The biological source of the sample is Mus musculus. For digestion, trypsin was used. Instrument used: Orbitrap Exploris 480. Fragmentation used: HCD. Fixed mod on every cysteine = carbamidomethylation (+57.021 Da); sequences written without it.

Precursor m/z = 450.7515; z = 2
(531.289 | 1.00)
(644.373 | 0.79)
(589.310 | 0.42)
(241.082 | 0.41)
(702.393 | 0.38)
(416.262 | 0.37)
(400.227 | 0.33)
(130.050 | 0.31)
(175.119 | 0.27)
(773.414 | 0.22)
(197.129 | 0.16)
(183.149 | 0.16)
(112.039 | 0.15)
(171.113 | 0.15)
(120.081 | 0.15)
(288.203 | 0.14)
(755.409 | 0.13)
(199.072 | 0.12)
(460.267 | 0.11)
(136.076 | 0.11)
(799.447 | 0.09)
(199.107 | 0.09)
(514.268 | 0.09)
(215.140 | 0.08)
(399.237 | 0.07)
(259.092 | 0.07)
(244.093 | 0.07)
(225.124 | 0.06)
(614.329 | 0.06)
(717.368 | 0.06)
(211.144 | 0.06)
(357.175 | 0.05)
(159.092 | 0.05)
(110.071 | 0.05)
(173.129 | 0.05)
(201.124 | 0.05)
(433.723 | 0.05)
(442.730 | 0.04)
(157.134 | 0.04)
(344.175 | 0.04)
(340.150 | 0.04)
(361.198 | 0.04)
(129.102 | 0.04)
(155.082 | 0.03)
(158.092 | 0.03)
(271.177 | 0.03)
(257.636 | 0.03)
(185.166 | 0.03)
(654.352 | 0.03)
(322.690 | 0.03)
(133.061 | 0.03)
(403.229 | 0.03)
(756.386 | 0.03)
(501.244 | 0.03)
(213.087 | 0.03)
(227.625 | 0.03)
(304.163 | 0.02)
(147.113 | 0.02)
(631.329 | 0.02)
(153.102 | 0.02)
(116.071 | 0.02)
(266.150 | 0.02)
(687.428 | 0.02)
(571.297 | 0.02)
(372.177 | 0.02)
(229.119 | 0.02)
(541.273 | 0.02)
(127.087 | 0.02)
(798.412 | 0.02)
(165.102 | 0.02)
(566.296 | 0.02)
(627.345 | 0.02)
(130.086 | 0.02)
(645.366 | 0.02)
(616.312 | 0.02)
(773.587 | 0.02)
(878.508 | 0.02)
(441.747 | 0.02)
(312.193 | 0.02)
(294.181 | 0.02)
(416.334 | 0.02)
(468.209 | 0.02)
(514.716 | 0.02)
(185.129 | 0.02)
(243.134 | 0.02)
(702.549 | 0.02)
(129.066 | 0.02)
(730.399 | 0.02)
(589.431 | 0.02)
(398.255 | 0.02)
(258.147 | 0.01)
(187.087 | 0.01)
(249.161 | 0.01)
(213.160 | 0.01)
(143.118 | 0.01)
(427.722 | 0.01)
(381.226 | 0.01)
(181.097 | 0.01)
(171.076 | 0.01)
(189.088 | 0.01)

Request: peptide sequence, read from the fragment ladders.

A neutral mass of 899.488 Da follows from the precursor at m/z 450.7515 with charge 2+.

Beginning at water plus a proton (19.018), read the y ions from the C-terminus:
y1 175.119: +156.101 = R
y2 361.198: +186.079 = W
y3 460.267: +99.069 = V
y4 589.310: +129.043 = E
y5 702.393: +113.083 = L/I
y6 799.447: +97.054 = P
Difference between MH+ and the last y ion: 101.05 = T

The b ladder begins at 1.007 (a proton) and is read from the N-terminus:
b2 199.107: +198.100 = a gap that fits P + T (order open)
b3 312.193: +113.086 = L/I

So the match is TPIEVWR, and its mass works out to 899.487 Da. Note that the steps do not separate L from I.

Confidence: confident
Interpreted peaks:
- 175.12: y1
- 361.20: y2
- 460.27: y3
- 589.31: y4
- 702.39: y5
- 799.45: y6
- 400.23: y6^2+
- 199.11: b2
- 312.19: b3
- 158.09: y1-NH3
- 344.18: y2-NH3
- 571.30: y4-H2O
- 181.10: b2-H2O
- 294.18: b3-H2O
- 171.11: a2
- 441.75: p-H2O^2+
- 159.09: immonium W